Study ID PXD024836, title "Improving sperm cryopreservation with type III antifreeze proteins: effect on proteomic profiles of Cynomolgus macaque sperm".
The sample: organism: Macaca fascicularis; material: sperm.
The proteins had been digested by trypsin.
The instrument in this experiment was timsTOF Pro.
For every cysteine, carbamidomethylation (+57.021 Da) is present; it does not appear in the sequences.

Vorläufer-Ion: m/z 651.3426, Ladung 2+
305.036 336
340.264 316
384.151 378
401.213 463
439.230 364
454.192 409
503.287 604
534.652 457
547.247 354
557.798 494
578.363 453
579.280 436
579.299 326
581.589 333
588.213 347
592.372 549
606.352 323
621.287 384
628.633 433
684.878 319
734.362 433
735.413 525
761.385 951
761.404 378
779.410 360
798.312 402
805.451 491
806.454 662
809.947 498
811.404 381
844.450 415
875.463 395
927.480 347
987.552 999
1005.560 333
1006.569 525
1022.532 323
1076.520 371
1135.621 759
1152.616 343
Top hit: LLIEHQAISFM
Conf.: secure, 99%
Chemical formula: C60H96N14O16S
Bonds covered: 6 of 10
Neutral mass: 1300.671 Da
Specificity: one end was not made by the enzyme
Order not shown by the fragments: E4-H5, Q6-A7
Annotated peaks: 384.151: y3; 340.264: b3; 606.352: b5; 805.451: b7; 1005.560: b9; 503.287: b9++; 1152.616: b10; 987.552: b9-H2O; 1135.621: b10-NH3; 578.363: a5